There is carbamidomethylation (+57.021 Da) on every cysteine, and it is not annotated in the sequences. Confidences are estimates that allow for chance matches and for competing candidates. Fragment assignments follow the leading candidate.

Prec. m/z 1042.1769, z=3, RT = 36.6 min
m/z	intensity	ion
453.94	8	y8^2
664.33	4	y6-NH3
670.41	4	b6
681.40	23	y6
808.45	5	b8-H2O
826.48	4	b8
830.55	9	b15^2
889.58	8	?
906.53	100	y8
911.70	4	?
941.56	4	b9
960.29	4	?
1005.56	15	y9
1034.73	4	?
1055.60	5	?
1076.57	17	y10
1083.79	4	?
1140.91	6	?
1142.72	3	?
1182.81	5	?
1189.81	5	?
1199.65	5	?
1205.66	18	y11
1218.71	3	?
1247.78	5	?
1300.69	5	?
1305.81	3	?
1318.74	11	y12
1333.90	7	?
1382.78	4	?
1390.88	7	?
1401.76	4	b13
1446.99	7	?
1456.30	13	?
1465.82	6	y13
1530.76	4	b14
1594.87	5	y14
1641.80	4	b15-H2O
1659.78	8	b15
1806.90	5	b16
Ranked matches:
1) EKLADLGVDEETTEEFLEAVPQPGHSQR (confidence 98%)
PTMs: none
Formula: C134H210N36O50
Precursor error: +2.9 ppm
Share of listed intensity explained: 71%
Bonds covered: 12 of 27
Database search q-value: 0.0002
Neutral mass: 3123.509 Da
Residues whose order the peaks leave open: E1-L6, G7-V8, E10-T13, P21-Q22, P23-R28

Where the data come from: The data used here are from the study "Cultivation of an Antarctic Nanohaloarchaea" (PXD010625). Sample details: run type: fraction series; organism: Candidatus Nanohaloarchaeum antarcticus with Halorubrum lacusprofundi (enrichment co-culture); material: cells (whole cell protein extract); extract: SDS-PAGE gel slice, in-gel trypsin digest; fraction: gel slice below 52 kDa. enzyme=trypsin. The data come from Orbitrap Fusion Lumos. Fragment tolerance: 0.5 m/z.